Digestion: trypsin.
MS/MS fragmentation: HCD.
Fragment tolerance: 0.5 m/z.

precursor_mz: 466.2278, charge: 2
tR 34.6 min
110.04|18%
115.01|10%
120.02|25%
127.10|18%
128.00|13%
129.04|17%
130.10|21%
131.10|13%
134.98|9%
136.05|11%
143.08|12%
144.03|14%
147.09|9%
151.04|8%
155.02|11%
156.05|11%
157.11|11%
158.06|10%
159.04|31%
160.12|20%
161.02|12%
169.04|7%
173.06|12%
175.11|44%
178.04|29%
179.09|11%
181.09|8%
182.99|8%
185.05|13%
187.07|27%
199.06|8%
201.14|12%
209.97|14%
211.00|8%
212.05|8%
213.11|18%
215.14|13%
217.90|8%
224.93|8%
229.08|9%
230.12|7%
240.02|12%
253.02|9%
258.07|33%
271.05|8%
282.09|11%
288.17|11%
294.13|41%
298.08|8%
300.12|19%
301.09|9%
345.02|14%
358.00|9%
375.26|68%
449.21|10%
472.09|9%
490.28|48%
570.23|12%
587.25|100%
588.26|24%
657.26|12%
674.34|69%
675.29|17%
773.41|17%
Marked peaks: 157.11 y1-H2O | 159.04 b1 | 175.11 y1 | 240.02 b2-H2O | 258.07 b2 | 288.17 y2 | 294.13 y5++ | 345.02 b3 | 375.26 y3 | 490.28 y4 | 570.23 y5-NH3 | 587.25 y5 | 588.26 y5 iso1 | 674.34 y6 | 675.29 y6 iso1 | 773.41 y7
Likeliest peptide: [Carbamyl]-DVSPDSLR
Posterior probability: 90%
Modified residues: carbamylation on the N-terminus; Elemental formula: C37H62N12O16; Calculated mass: 930.4407 Da; Precursor error: +0.4 ppm; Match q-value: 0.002; Neutral mass: 930.441 Da; Stretches of unproven order: none